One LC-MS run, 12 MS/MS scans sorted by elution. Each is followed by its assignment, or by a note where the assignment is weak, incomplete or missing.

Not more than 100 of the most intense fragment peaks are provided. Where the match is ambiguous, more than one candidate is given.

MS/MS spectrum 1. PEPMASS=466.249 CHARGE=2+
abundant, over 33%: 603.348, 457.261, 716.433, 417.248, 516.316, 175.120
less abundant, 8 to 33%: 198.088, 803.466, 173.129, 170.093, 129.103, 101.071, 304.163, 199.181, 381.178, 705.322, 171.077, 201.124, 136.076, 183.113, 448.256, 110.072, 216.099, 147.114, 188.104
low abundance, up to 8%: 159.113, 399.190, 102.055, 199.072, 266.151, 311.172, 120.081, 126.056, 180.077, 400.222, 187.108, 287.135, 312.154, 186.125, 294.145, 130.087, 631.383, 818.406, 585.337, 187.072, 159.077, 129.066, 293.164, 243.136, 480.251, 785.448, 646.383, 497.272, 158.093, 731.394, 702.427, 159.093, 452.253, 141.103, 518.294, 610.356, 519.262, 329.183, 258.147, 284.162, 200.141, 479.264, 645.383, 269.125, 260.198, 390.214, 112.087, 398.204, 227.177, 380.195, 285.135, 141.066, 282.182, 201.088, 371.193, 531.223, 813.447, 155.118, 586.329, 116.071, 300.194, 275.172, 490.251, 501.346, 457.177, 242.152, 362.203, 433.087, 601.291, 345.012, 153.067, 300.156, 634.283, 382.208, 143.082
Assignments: 147.11 [y1] | 390.21 [y3] | 519.26 [y4] | 634.28 [y5] | 705.32 [y6] | 818.41 [y7] | 227.18 [b2] | 129.10 [y1-H2O] | 130.09 [y1-NH3] | 199.18 [a2] | 102.06 [immonium E] | 159.09 [immonium W]
Hits:
1. IIAN[+0.9840]EGWK [probable, 90%]

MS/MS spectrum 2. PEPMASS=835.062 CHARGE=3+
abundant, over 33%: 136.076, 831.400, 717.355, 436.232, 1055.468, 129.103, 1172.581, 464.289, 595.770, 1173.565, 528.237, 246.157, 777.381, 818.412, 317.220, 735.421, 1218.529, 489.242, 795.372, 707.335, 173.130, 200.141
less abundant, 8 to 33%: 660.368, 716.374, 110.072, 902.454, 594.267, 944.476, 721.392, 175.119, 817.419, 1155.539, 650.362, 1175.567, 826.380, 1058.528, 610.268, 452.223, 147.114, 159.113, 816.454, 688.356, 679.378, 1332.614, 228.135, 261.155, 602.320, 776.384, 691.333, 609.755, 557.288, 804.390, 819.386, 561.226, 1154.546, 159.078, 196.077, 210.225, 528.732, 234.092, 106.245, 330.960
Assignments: 147.11 [y1] | 261.16 [y2] | 489.24 [y4] | 602.32 [y5] | 716.37 [y6] | 831.40 [y7] | 944.48 [y8] | 1058.53 [y9] | 1172.58 [y10] | 228.14 [b2] | 594.27 [b5] | 707.34 [b6] | 1055.47 [b9] | 528.24 [b9²⁺] | 1218.53 [b10] | 609.76 [b10²⁺] | 129.10 [y1-H2O] | 1155.54 [y10-NH3] | 776.38 [b7-H2O] | 200.14 [a2] | 110.07 [immonium H] | 136.08 [immonium Y]
Hits:
1. LNDHNISM[+15.9949]NYINNIN[+0.9840]NINNNK [uncertain, 50%]
2. LNDHNISM[+15.9949]NYINNINN[+0.9840]INNNK [uncertain, 50%]

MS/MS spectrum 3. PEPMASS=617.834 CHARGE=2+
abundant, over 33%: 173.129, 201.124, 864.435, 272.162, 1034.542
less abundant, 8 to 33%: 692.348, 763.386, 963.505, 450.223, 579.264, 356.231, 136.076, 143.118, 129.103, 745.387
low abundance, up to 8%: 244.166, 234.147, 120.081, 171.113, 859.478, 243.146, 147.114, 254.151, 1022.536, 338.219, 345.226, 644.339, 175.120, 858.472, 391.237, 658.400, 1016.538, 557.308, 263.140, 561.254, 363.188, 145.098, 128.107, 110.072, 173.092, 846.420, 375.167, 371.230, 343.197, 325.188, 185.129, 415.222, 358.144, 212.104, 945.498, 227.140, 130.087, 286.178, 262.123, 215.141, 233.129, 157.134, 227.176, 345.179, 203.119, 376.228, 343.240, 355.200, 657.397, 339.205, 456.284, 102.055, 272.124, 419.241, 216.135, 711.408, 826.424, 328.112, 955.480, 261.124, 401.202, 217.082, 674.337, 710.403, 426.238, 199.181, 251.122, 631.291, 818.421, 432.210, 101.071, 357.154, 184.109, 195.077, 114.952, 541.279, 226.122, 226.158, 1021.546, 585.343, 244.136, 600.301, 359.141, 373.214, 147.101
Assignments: 147.11 [y1] | 234.15 [y2] | 363.19 [y3] | 450.22 [y4] | 579.26 [y5] | 692.35 [y6] | 763.39 [y7] | 864.44 [y8] | 963.51 [y9] | 1034.54 [y10] | 201.12 [b2] | 272.16 [b3] | 371.23 [b4] | 129.10 [y1-H2O] | 130.09 [y1-NH3] | 216.14 [y2-H2O] | 345.18 [y3-H2O] | 432.21 [y4-H2O] | 561.25 [y5-H2O] | 674.34 [y6-H2O] | 846.42 [y8-H2O] | 945.50 [y9-H2O] | 1016.54 [y10-H2O] | 254.15 [b3-H2O] | 173.13 [a2] | 244.17 [a3] | 143.12 [AV-CO internal] | 145.10 [TA-CO internal] | 157.13 [IA-CO internal] | 171.11 [AV internal] | 173.09 [TA internal] | 185.13 [IA internal] | 217.08 [ES internal] | 286.18 [TAL internal] | 343.20 [AVTA internal] | 401.20 [ALES internal] | 415.22 [TALE internal] | 102.06 [immonium E]
Hits:
1. SIAVTALESESK [secure, 99%]

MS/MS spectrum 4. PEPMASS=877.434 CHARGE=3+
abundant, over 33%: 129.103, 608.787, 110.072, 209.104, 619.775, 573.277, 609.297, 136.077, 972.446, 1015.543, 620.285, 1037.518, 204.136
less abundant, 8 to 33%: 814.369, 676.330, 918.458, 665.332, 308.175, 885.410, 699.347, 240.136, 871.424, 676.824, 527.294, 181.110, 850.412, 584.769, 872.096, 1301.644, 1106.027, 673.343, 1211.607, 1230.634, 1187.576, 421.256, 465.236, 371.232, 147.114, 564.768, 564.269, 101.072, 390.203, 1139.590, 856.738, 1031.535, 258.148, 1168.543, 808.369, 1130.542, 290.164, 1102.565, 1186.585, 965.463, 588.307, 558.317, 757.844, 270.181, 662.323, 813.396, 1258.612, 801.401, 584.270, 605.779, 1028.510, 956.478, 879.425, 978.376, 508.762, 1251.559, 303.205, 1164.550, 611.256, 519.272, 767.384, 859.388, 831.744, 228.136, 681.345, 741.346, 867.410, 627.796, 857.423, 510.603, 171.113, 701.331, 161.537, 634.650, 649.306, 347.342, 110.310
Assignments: 147.11 [y1] | 390.20 [y3] | 1015.54 [y9] | 1211.61 [y21²⁺] | 209.10 [b2] | 308.18 [b3] | 421.26 [b4] | 558.32 [b5] | 673.34 [b6] | 801.40 [b7] | 465.24 [b8²⁺] | 584.27 [b10²⁺] | 619.78 [b11²⁺] | 676.33 [b12²⁺] | 757.84 [b13²⁺] | 808.37 [b14²⁺] | 129.10 [y1-H2O] | 258.15 [y2-H2O] | 290.16 [b3-H2O] | 611.26 [b11-NH3²⁺] | 181.11 [a2] | 871.42 [precursor-H2O³⁺] | 101.07 [immonium Q] | 110.07 [immonium H] | 136.08 [immonium Y]
Hits:
1. HAVLHDQQSEAIYTPLSTLNNEK with a sodium ion in place of a proton (+21.982 Da) (unlocalised) [probable, 90%]

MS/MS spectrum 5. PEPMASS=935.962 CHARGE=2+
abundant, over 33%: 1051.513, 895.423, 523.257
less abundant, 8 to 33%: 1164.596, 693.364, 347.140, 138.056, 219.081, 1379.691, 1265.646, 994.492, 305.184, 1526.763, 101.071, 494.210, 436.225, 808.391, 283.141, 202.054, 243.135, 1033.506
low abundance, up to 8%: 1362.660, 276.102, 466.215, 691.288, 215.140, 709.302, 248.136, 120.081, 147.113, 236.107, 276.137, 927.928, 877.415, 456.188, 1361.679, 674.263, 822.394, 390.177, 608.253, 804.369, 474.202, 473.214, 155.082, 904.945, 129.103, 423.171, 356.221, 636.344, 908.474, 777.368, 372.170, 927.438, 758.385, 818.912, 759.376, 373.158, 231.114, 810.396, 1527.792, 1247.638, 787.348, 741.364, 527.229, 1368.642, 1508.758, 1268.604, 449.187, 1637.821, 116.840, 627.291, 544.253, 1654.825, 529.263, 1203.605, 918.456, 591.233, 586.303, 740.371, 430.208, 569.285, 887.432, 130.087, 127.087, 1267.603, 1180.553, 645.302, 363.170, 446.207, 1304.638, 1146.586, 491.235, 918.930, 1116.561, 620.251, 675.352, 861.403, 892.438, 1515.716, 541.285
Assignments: none made
Hits: unknown

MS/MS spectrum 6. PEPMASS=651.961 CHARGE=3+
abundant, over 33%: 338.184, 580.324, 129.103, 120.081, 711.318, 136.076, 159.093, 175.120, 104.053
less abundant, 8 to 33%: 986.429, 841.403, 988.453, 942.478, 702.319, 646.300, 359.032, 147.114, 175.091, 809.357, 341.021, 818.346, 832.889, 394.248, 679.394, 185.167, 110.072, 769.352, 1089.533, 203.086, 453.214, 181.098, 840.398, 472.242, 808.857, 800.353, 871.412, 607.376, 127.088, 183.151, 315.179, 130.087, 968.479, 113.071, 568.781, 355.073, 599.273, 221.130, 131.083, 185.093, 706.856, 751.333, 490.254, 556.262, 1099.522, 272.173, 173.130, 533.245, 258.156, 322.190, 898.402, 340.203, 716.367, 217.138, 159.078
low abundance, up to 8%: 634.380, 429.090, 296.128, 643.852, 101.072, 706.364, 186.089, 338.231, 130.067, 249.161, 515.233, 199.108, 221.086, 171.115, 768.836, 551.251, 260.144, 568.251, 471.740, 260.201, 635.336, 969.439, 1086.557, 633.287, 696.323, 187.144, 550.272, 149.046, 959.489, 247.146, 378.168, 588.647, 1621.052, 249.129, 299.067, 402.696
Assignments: 175.12 [y1] | 338.18 [y2] | 453.21 [y3] | 568.25 [y4] | 818.35 [y6] | 711.32 [y11²⁺] | 768.84 [y12²⁺] | 832.89 [y13²⁺] | 898.40 [y14²⁺] | 599.27 [y14³⁺] | 159.08 [b2] | 533.25 [b5] | 568.78 [b10²⁺] | 751.33 [b13²⁺] | 808.86 [b14²⁺] | 702.32 [y11-H2O²⁺] | 515.23 [b5-H2O] | 800.35 [b14-NH3²⁺] | 131.08 [a2] | 104.05 [immonium M] | 136.08 [immonium Y] | 809.36 [b14²⁺ 13C]
Hits:
1. GTMKDPIIIESYDDYR + a calcium ion in place of two protons (+37.947 Da) (site open) [probable, 90%]

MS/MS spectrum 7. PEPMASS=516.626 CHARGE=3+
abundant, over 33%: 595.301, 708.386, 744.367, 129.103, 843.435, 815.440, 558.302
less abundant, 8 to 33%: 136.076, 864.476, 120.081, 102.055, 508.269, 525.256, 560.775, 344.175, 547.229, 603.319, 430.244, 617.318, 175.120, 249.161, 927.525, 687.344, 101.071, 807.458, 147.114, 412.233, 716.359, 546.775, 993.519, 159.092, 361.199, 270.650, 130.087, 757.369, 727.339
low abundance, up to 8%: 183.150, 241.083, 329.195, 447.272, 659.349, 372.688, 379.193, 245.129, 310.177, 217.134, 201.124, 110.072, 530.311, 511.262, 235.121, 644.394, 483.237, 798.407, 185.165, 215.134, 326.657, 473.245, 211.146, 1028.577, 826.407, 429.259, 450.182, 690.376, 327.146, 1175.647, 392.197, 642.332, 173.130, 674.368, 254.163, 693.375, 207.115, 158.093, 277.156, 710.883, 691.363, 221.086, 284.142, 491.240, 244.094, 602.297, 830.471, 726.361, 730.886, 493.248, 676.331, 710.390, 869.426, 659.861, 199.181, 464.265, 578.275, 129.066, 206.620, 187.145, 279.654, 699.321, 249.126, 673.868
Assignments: 644.39 [y5] | 830.47 [y6] | 927.53 [y7] | 464.27 [y7²⁺] | 1028.58 [y8] | 1175.65 [y9] | 710.39 [y11²⁺] | 245.13 [y2-H2O] | 120.08 [immonium F] | 159.09 [immonium W]
Hits:
1. KPFFTPWKPRPF [favoured, 75%]

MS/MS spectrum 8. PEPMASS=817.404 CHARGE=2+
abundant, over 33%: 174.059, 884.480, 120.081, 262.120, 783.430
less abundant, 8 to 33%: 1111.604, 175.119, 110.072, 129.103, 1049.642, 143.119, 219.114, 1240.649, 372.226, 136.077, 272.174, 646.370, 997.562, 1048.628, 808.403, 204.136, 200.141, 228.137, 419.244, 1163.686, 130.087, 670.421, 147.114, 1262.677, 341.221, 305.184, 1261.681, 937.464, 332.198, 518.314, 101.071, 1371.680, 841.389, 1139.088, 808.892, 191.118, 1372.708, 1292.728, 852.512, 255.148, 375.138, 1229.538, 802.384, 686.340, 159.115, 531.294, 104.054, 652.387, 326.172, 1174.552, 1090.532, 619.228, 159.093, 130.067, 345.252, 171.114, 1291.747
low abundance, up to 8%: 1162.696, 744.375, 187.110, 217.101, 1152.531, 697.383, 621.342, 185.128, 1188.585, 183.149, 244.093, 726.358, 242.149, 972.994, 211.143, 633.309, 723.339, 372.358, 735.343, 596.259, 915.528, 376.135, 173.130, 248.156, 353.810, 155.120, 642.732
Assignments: 175.12 [y1] | 272.17 [y2] | 419.24 [y3] | 518.31 [y4] | 646.37 [y5] | 783.43 [y6] | 884.48 [y7] | 997.56 [y8] | 1111.60 [y9] | 1240.65 [y10] | 1371.68 [y11] | 686.34 [y11²⁺] | 262.12 [b2] | 255.15 [y2-NH3] | 376.14 [b3-NH3] | 619.23 [b5-NH3] | 375.14 [NME internal] | 101.07 [immonium Q] | 104.05 [immonium M] | 110.07 [immonium H] | 120.08 [immonium F]
Hits:
1. FNMENITHQVFPR isolated at M+1 [secure, 99%]

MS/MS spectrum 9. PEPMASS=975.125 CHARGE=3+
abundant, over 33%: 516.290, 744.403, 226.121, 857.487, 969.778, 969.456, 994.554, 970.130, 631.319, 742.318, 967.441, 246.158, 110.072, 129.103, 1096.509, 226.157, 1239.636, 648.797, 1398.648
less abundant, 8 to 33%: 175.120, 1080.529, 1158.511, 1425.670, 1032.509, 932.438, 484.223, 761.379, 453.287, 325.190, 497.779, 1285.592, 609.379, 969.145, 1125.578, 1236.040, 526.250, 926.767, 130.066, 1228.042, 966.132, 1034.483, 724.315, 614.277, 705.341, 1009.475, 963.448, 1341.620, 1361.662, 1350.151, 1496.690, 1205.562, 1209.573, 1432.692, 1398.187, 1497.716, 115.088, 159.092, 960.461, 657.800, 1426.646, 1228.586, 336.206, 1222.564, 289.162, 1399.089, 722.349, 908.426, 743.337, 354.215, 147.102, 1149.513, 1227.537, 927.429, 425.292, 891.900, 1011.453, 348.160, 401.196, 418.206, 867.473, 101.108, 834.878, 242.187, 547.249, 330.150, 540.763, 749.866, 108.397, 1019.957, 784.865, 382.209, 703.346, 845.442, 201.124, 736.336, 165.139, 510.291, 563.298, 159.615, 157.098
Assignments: 175.12 [y1] | 246.16 [y2] | 418.21 [y4] | 547.25 [y5] | 761.38 [y7] | 908.43 [y8] | 1009.48 [y9] | 1209.57 [y11] | 1425.67 [y13] | 1496.69 [y14] | 1096.51 [b9] | 1227.54 [b10] | 614.28 [b10²⁺] | 657.80 [b11²⁺] | 749.87 [b13²⁺] | 1361.66 [y13-CH4SO] | 1432.69 [y14-CH4SO] | 648.80 [b11-H2O²⁺] | 705.34 [b12-H2O²⁺] | 784.87 [b14-NH3²⁺] | 969.46 [precursor-NH3³⁺] | 110.07 [immonium H]
Hits:
1. M[+31.9898]HQLSEPQIMSIASELSTM[+15.9949]TIEGDAR [uncertain, 55%]
2. MHQLSEPQIM[+31.9898]SIASELSTM[+15.9949]TIEGDAR [outside chance, 30%]

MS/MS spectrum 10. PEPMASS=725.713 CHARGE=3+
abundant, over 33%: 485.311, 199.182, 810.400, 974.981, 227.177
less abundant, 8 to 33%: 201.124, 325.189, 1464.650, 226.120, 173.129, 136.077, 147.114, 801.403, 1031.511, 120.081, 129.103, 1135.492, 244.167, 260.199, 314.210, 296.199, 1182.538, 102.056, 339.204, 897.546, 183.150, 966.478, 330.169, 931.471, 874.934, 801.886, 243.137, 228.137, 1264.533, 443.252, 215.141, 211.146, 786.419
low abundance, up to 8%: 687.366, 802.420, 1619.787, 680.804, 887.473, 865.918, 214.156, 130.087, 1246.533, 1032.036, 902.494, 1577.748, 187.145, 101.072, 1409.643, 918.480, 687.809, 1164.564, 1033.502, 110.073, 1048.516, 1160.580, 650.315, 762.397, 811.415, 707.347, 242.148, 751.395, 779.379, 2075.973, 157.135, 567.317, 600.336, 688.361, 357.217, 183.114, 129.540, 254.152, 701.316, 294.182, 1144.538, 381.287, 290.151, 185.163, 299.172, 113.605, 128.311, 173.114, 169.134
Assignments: 147.11 [y1] | 260.20 [y2] | 485.31 [y4] | 600.34 [y5] | 687.37 [y6] | 801.40 [y7] | 1031.51 [y9] | 1182.54 [y10] | 1409.64 [y12] | 1619.79 [y14] | 810.40 [y14²⁺] | 874.93 [y15²⁺] | 931.47 [y16²⁺] | 974.98 [y17²⁺] | 227.18 [b2] | 314.21 [b3] | 129.10 [y1-H2O] | 130.09 [y1-NH3] | 801.89 [y14-NH3²⁺] | 865.92 [y15-H2O²⁺] | 966.48 [y17-NH3²⁺] | 296.20 [b3-H2O] | 199.18 [a2] | 173.13 [LS-CO internal] | 183.11 [LS-H2O internal] | 183.15 [PL-CO internal] | 201.12 [LS internal] | 211.15 [PL internal] | 215.14 [LE-CO internal] | 226.12 [PQ internal] | 228.14 [LN internal] | 243.14 [LE internal] | 325.19 [PLN internal] | 330.17 [SLE internal] | 339.20 [PQL internal] | 443.25 [LSLE internal] | 101.07 [immonium Q] | 102.06 [immonium E]
Hits:
1. ILSLEPLNIETENSDPQLK with a sodium ion in place of a proton (+21.982 Da) (unlocalised) [probable, 90%]

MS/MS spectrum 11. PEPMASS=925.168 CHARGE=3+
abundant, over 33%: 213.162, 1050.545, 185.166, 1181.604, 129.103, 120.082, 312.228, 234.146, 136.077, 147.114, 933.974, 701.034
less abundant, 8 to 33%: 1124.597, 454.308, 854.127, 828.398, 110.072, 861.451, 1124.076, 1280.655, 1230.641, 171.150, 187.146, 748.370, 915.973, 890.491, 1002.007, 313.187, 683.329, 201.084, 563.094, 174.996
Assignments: 147.11 [y1] | 234.15 [y2] | 1002.01 [y18²⁺] | 1050.55 [y19²⁺] | 1124.08 [y20²⁺] | 1230.64 [y22²⁺] | 213.16 [b2] | 312.23 [b3] | 129.10 [y1-H2O] | 185.17 [a2] | 313.19 [VVN internal] | 110.07 [immonium H] | 120.08 [immonium F]
Hits:
1. LVVVNFPHSIADATRFENEVSIVSK isolated at M+2 [favoured, 80%]
2. LVVVN[+0.9840]FPHSIADATRFENEVSIVSK isolated at M+1 [outside chance, 10%]

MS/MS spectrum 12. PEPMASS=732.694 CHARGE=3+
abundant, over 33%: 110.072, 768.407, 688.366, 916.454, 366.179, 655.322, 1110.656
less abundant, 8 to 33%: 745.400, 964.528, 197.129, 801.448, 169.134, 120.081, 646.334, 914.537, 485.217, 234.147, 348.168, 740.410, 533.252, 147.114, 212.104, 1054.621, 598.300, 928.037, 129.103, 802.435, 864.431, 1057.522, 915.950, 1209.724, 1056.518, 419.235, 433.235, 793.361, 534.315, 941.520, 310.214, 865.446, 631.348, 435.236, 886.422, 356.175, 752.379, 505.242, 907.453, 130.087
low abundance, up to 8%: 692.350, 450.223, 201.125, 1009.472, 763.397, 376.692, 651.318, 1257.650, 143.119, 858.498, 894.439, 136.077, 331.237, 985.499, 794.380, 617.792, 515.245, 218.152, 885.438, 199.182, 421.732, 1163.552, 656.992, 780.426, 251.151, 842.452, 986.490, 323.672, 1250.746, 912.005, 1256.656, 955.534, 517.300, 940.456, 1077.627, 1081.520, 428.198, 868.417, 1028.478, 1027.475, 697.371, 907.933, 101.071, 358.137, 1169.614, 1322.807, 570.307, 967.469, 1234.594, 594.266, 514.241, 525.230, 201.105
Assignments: none made
Hits: no reliable match

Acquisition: Sample: Saccharomyces cerevisiae. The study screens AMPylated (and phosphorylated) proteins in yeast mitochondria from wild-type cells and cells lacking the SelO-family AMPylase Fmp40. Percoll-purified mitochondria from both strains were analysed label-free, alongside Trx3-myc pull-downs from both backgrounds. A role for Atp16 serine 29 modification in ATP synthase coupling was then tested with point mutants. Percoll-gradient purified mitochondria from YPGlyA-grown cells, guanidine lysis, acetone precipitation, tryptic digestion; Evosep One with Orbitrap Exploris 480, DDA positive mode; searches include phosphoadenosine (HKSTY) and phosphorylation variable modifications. Conditions of this sample: material: mitochondria; genotype: fmp40 deletion; method: Orbitrap Exploris 480, DDA positive mode. Protease: trypsin. Fragmentation type: HCD.